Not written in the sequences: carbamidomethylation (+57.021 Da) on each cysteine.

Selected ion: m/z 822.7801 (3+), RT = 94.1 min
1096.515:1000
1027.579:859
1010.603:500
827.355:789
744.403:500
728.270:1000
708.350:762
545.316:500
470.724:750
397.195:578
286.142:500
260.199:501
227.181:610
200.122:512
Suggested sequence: NTHGTGCVLSSLIVGLLAQGLDLK
Match probability: 60%
Assigned peaks:
y2 +LK: 260.199
b7: 728.270
b8 +V: 827.355
b9^2+ +L: 470.724
y10-NH3: 1010.603
int(GLD): 286.142

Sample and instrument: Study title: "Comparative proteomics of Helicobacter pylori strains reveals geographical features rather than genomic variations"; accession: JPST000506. Conditions of this sample: organism: Helicobacter pylori. The protease here was trypsin.